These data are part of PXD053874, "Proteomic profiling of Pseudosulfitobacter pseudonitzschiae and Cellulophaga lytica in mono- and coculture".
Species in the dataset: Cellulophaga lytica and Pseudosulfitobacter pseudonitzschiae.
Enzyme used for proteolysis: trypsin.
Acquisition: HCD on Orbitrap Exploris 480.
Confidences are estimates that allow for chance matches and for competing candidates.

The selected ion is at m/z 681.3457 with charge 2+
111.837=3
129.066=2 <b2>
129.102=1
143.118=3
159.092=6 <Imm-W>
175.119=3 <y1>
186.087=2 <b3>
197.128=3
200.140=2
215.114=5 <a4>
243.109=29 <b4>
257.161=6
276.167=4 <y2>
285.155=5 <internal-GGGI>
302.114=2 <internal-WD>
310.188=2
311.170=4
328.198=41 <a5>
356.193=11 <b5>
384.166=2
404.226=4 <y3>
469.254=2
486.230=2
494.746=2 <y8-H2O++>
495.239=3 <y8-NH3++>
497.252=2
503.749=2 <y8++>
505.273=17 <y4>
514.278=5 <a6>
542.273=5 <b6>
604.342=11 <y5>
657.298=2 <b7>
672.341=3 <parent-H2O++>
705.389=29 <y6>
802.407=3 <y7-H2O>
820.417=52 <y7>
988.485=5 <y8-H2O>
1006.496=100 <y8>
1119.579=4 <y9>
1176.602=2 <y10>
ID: AGGGIWDTVTQTR
Chance of being right: 99%
Calculated mass: 1360.6735 Da; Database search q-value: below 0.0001; Source protein: Imidazolonepropionase (Celly_0854, F0RCZ9); Location: 116-128; Organism: Cellulophaga lytica; Observed mass: 1360.677 Da; Residues whose order the peaks leave open: A1-G2